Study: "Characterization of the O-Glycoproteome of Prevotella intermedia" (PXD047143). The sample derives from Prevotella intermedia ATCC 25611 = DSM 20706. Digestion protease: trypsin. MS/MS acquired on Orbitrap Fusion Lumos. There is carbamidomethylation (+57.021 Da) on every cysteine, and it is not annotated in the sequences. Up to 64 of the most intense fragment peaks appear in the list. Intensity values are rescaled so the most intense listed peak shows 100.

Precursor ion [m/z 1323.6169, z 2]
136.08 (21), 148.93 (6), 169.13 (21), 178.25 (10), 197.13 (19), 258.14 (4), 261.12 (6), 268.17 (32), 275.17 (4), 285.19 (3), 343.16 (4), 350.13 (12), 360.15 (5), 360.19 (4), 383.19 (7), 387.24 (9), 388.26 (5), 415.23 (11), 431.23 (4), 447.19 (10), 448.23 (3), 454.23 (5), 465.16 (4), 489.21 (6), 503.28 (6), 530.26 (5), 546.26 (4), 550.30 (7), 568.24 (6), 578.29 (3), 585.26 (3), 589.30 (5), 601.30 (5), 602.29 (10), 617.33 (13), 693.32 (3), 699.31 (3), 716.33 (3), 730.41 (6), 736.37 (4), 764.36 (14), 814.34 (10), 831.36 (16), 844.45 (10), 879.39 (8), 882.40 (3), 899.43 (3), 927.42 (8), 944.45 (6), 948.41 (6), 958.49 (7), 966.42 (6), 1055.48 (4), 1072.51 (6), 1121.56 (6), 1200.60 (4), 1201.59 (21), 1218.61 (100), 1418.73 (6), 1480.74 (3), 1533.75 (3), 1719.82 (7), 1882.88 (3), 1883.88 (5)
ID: unknown